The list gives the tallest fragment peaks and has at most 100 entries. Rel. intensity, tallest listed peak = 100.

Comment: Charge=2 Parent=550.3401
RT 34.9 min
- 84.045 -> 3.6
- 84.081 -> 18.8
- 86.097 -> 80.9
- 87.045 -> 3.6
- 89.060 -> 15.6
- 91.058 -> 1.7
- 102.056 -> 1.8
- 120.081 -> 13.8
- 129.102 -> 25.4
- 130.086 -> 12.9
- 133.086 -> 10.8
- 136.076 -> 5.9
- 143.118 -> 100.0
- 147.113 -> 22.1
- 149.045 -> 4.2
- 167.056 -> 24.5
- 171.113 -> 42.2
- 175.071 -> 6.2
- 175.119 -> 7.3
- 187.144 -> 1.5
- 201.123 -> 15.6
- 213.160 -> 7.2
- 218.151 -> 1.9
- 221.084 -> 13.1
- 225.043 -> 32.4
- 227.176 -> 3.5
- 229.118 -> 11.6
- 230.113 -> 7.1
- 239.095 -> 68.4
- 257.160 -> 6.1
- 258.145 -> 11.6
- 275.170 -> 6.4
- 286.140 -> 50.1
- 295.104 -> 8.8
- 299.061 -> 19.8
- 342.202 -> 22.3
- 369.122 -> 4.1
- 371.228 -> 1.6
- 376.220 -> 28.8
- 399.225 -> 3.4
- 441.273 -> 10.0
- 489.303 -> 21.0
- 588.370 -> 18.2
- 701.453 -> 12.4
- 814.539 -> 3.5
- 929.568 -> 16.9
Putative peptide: AVDLLVLTQK
Posterior probability: 0.99
Mods: none
Formula: C50H90N12O15
Error: +0.7 ppm
Protein: CCAAT-binding factor domain-containing protein (LMXM_36_1880, E9ASW0)
Residues: 457-466
Measured neutral mass: 1098.666 Da
Residues the ladder does not order: A1-V2
Labelled peaks: 147.113 [y1+], 275.170 [y2+], 376.220 [y3+], 489.303 [y4+], 588.370 [y5+], 701.453 [y6+], 814.539 [y7+], 929.568 [y8+], 171.113 [b2+], 286.140 [b3+], 399.225 [b4+], 129.102 [y1-H2O+], 130.086 [y1-NH3+], 257.160 [y2-H2O+], 143.118 [a2+], 258.145 [a3+], 371.228 [a4+], 201.123 [internal DL-CO], 213.160 [internal LV], 227.176 [internal LL], 229.118 [internal DL], 230.113 [internal TQ], 342.202 [internal DLL], 441.273 [internal VDLL], 84.045 [imm. Q-NH3], 84.081 [imm. K-NH3], 86.097 [imm. L/I]

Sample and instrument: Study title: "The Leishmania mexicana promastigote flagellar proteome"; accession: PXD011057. The sample material stems from Leishmania mexicana MHOM/GT/2001/U1103. Conditions of this sample: run type: fraction series; time: promastigote stage; material: deflagellated cell bodies; extract: detergent-soluble (1% octylglucoside supernatant); fraction: gel slice 3. Cleaved with trypsin. Spectra from Q Exactive.